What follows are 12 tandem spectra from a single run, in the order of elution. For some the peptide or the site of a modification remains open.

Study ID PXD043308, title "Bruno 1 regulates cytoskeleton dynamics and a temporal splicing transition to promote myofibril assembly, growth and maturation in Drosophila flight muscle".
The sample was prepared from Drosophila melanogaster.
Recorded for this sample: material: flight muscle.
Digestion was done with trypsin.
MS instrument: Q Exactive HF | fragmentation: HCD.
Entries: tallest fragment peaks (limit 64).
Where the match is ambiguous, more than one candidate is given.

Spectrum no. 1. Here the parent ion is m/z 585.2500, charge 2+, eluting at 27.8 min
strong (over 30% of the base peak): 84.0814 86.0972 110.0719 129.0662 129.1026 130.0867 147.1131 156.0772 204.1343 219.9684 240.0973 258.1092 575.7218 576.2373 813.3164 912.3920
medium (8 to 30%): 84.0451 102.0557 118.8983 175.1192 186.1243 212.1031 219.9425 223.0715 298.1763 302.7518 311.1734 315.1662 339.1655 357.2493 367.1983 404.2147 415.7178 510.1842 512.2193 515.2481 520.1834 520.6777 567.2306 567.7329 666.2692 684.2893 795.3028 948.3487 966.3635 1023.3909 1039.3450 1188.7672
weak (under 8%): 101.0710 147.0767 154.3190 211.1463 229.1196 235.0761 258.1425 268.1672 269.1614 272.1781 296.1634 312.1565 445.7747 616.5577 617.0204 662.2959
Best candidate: EQVEEEAEGK with a sodium ion in place of a proton (+21.982 Da) (unlocalised)
ID confidence: 0.90
What each peak is:
ion	m/z
immonium E-H2O	84.0451
immonium K-NH3	84.0814
immonium Q	101.0710
a1	102.0557
y1-H2O	129.1026
y1-NH3	130.0867
y1	147.1131
y2-H2O	186.1243
y2	204.1343
internal VE	229.1196
b2-H2O	240.0973
b2	258.1092
y3-H2O	315.1662
b3-H2O	339.1655
y4	404.2147
y9-NH3++	512.2193
y5-H2O	515.2481
y6-H2O	666.2692
y6	684.2893
y7	813.3164
y8	912.3920
b8-H2O	948.3487
b8	966.3635
b9	1023.3909

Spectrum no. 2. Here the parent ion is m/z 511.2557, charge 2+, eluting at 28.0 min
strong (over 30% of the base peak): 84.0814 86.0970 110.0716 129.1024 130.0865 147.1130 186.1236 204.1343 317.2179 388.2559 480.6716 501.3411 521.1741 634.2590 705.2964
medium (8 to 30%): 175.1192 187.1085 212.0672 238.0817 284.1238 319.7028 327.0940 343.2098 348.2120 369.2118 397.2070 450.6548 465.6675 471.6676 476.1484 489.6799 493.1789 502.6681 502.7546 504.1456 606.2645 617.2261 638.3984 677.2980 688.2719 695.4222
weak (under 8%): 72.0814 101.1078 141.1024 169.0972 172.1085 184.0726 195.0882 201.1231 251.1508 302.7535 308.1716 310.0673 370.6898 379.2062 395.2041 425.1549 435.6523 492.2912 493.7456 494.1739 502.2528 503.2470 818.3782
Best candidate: D[Dehydrated]NDGHLALGK
ID confidence: 0.85
What each peak is:
ion	m/z
immonium K-NH3	84.0814
immonium L/I	86.0970
immonium K	101.1078
immonium H	110.0716
y1-H2O	129.1024
y1-NH3	130.0865
y1	147.1130
a2	184.0726
y2-H2O	186.1236
y2-NH3	187.1085
internal GH	195.0882
y2	204.1343
b2	212.0672
internal HL	251.1508
internal GHL	308.1716
b3-NH3	310.0673
y3	317.2179
y6++	319.7028
b3	327.0940
y7++	348.2120
internal GHLA	379.2062
y4	388.2559
a5	493.1789
y5	501.3411
precursor-H2O++	502.2528
b5-NH3	504.1456
b5	521.1741
a6	606.2645
b6-NH3	617.2261
b6	634.2590
y6	638.3984
a7	677.2980
b7-NH3	688.2719
y7	695.4222
b7	705.2964
b8	818.3782

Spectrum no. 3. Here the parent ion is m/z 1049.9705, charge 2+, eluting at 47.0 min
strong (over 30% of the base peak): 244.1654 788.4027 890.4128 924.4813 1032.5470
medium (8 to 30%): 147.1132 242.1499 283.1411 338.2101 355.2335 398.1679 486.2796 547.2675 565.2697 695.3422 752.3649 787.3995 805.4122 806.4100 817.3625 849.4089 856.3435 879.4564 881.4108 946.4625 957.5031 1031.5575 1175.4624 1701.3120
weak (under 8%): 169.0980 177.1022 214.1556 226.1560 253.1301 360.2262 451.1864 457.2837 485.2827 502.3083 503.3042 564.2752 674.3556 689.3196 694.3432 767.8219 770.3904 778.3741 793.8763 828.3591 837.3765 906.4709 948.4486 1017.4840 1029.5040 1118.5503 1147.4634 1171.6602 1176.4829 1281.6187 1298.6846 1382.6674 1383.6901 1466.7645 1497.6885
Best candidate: unidentified

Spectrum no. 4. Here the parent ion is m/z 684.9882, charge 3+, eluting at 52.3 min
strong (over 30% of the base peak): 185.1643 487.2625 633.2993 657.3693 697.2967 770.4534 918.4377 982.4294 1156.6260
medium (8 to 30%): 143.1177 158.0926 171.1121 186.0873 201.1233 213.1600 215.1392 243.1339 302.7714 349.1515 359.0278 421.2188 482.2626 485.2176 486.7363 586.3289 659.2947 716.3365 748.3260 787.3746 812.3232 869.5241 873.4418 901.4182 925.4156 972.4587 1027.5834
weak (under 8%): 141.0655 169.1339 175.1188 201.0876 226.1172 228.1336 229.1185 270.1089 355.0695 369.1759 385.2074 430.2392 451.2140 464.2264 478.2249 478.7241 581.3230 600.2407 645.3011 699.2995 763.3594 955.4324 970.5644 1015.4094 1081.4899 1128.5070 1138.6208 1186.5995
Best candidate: NAAGK[Carbamidomethyl]C[Carbamidomethyl]LEAVGLDPDM[Oxidation]YR
ID confidence: 0.70
What each peak is:
ion	m/z
a2	158.0926
y1	175.1188
b2	186.0873
internal AVG	228.1336
y5++	349.1515
internal VGLD	385.2074
y3-CH4SO	421.2188
b8++	451.2140
b9-NH3++	478.2249
b9-NH3++ iso1	478.7241
y3	485.2176
b9++	486.7363
y4	600.2407
y5-CH4SO	633.2993
b6	659.2947
y5	697.2967
y6-CH4SO	748.3260
y6	812.3232
b8	901.4182
y7	925.4156
b9-NH3	955.4324
b9	972.4587
y8	982.4294
y9	1081.4899

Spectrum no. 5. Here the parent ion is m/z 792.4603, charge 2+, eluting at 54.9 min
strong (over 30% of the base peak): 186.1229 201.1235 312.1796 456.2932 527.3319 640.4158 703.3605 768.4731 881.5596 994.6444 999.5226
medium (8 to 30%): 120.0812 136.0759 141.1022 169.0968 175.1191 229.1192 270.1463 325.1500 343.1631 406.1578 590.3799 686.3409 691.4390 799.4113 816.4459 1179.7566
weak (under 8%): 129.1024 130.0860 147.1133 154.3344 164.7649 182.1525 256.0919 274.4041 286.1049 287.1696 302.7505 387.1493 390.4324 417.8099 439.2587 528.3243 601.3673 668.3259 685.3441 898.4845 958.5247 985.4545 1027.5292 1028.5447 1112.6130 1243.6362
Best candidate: SDTTK[Carbamidomethyl]LIQLAPALR
ID confidence: 0.75
What each peak is:
ion	m/z
internal AP-CO	141.1022
internal AP	169.0968
y1	175.1191
b3-H2O	286.1049
internal TK[Carbamidomethyl]	287.1696
b4-H2O	387.1493
y4	456.2932
y5	527.3319
y10++	590.3799
y6	640.4158
b6-H2O	685.3441
b6-NH3	686.3409
y12++	691.4390
b6	703.3605
y7	768.4731
b7-NH3	799.4113
b7	816.4459
y8	881.5596
y9	994.6444
y10	1179.7566

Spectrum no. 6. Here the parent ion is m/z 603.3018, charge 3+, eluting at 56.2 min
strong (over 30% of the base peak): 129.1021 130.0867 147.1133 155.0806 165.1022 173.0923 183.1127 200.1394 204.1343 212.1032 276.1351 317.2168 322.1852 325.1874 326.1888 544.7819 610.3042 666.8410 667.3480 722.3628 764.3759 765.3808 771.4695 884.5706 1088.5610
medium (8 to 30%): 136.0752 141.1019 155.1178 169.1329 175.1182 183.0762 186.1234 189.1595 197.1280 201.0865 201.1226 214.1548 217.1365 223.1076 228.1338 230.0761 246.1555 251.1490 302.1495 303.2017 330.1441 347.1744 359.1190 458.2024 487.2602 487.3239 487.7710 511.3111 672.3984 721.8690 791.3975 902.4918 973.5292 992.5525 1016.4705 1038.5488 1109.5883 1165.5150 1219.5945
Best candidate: EAFQLMDADK[Carbamidomethyl]DGIIGK
ID confidence: 0.70
What each peak is:
ion	m/z
y1-H2O	129.1021
y1-NH3	130.0867
y1	147.1133
a2	173.0923
b2-H2O	183.0762
y2-H2O	186.1234
b2	201.0865
y2	204.1343
y3	317.2168
b3-H2O	330.1441
b4-H2O	458.2024
y9++	487.2602
y5	487.3239
y10++	544.7819
y11++	610.3042
y12++	666.8410
y12++ iso1	667.3480
y13-H2O++	721.8690
y13-NH3++	722.3628
y8	902.4918
y9	973.5292
y10	1088.5610
y11	1219.5945

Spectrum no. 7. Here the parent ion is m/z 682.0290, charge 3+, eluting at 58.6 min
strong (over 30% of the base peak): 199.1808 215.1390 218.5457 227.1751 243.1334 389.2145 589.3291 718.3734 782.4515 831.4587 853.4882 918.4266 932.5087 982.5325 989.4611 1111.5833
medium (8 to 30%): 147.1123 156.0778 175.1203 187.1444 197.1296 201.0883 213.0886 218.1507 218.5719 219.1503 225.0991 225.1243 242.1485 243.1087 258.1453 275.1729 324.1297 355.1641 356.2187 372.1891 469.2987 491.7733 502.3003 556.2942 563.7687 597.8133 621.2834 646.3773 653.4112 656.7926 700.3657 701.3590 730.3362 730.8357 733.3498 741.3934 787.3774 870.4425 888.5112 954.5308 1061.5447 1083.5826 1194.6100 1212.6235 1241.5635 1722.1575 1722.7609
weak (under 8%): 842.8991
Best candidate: LQARLAEAEETIESLNQK with an M+1 precursor
ID confidence: 0.99
What each peak is:
ion	m/z
y1	147.1123
internal TI-CO	187.1444
internal TI-H2O	197.1296
internal AE	201.0883
internal TI	215.1390
b2-NH3	225.1243
b2	242.1485
internal NQ	243.1087
internal IE	243.1334
y2-NH3	258.1453
y2	275.1729
y3-NH3	372.1891
y3	389.2145
b9++	491.7733
y4	502.3003
b10++	556.2942
y5	589.3291
b11-H2O++	597.8133
b6	653.4112
y6-H2O	700.3657
y6-NH3	701.3590
y6	718.3734
b7	782.4515
y7	831.4587
b8	853.4882
y8	932.5087
b9	982.5325
y9	1061.5447
a10	1083.5826
b10	1111.5833
b11-H2O	1194.6100
b11	1212.6235

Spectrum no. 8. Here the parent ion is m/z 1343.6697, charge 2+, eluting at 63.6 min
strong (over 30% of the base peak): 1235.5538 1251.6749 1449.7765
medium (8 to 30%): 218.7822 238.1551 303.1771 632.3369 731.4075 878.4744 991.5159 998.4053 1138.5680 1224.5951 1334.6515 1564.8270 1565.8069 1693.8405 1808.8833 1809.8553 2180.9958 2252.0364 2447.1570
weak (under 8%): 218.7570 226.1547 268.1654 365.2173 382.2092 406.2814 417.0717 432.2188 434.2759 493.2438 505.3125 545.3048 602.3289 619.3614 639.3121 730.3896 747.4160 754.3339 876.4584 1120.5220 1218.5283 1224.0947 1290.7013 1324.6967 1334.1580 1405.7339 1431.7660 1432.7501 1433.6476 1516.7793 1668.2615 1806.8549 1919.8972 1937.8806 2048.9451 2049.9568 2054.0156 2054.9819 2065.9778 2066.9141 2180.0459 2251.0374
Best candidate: PK[Methyl]PVANQEDEDPTPYLFVSLEQR
ID confidence: 0.85
What each peak is:
ion	m/z
internal PVA	268.1654
y2	303.1771
internal PVAN	382.2092
y3	432.2188
y4	545.3048
y5	632.3369
internal PVANQE	639.3121
y6	731.4075
b8	878.4744
y21++	1224.0947
y21++ iso1	1224.5951
y10	1251.6749
precursor-H2O++	1334.6515
y12-H2O	1431.7660
y12-NH3	1432.7501
y12	1449.7765
y13	1564.8270
y14	1693.8405
b16	1808.8833
y16-H2O	1919.8972
y17-NH3	2048.9451
y17-NH3 iso1	2049.9568
b18	2054.9819
y17	2065.9778
y18	2180.0459
y19	2251.0374
y19 iso1	2252.0364
y21	2447.1570

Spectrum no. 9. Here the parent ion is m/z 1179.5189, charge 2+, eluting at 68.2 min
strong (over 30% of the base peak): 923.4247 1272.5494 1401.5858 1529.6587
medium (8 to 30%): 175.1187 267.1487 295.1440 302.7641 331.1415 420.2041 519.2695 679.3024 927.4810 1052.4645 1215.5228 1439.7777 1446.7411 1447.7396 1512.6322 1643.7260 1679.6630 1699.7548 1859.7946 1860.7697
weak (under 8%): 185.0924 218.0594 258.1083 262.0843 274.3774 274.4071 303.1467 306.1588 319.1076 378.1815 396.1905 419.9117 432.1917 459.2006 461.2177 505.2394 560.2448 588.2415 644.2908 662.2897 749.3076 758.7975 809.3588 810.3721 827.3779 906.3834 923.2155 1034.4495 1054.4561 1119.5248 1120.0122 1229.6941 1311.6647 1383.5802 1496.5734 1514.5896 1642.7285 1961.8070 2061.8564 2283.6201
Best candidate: FFTTC[Carbamidomethyl]GLQEGYEPFC[Carbamidomethyl]VNMR with an M+2 precursor
ID confidence: 0.99
What each peak is:
ion	m/z
y1	175.1187
internal C[Carbamidomethyl]G	218.0594
internal QE	258.1083
internal TC[Carbamidomethyl]	262.0843
a2	267.1487
b2	295.1440
y2	306.1588
internal TC[Carbamidomethyl]G	319.1076
internal C[Carbamidomethyl]GL	331.1415
b3-H2O	378.1815
b3	396.1905
y3	420.2041
internal TC[Carbamidomethyl]GL	432.1917
internal C[Carbamidomethyl]GLQ	459.2006
y4	519.2695
y5	679.3024
internal PFC[Carbamidomethyl]VNM	749.3076
b7-H2O	809.3588
b7	827.3779
y7-NH3	906.3834
y7	923.4247
y8-H2O	1034.4495
y8	1052.4645
y9	1215.5228
y10	1272.5494
y11-H2O	1383.5802
y11	1401.5858
b13-H2O	1512.6322
y12	1529.6587
y13	1642.7285
y13 iso1	1643.7260
y14	1699.7548
y15	1859.7946
y17	2061.8564

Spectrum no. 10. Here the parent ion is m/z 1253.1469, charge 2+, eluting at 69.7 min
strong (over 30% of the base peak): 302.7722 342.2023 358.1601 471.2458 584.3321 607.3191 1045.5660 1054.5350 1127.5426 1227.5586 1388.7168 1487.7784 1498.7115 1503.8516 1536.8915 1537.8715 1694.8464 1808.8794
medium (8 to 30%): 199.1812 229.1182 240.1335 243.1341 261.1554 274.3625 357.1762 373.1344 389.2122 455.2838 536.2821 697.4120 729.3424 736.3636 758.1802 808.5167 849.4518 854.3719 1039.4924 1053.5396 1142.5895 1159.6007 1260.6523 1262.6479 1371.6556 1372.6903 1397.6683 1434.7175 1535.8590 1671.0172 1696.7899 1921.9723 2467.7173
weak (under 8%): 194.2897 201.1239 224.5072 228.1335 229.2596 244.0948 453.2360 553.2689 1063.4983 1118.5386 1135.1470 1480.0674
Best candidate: IIDLEINPVTGLTSK[Carbamidomethyl]WDYENK
ID confidence: 0.75
What each peak is:
ion	m/z
a2	199.1812
y2	261.1554
b3	342.2023
internal EIN	357.1762
internal DLE	358.1601
b4	455.2838
internal IDLE	471.2458
y4	553.2689
b5	584.3321
b6	697.4120
y6	854.3719
y7	1039.4924
y9	1227.5586
y11	1397.6683
y12	1498.7115
y14	1694.8464
y15	1808.8794
y16	1921.9723

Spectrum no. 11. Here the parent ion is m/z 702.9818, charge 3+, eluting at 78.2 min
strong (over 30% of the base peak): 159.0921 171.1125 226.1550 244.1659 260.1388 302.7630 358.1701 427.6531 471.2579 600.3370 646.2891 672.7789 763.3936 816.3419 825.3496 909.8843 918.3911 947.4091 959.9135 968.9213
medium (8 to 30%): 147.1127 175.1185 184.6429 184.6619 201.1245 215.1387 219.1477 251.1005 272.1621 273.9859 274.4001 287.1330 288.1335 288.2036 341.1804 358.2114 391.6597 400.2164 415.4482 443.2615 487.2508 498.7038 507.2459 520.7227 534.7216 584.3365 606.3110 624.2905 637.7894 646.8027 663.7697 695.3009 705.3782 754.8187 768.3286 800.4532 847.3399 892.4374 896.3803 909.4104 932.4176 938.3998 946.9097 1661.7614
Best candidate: GITWNEDTLFEYLENPK plus a calcium ion in place of two protons (+37.947 Da), site not determined
ID confidence: 0.90
What each peak is:
ion	m/z
y1	147.1127
immonium W	159.0921
b2	171.1125
internal IT	215.1387
y2-H2O	226.1550
y2	244.1659
internal TW-CO	260.1388
b3	272.1621
internal TW	288.1335
y3-NH3	341.1804
y3	358.2114
y4	487.2508
y5	600.3370
y6	763.3936
y12++	768.3286
y13-H2O++	816.3419
y13++	825.3496
y7	892.4374
y14-NH3++	909.8843
y14++	918.3911
y15-H2O++	959.9135
y15++	968.9213

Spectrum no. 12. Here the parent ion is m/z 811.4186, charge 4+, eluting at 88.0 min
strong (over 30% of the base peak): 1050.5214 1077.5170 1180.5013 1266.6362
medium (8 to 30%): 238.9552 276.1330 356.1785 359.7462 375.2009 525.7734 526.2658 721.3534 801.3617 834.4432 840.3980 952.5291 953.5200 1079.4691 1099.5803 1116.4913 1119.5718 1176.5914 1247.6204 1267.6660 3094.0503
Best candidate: LAHEIGIFAFPALVYYETGVPIMYDGNLK with an M+1 precursor
ID confidence: 0.60
What each peak is:
ion	m/z
y9++	525.7734
y7	840.3980
b9	952.5291
y9	1050.5214
b10	1099.5803
b12	1267.6660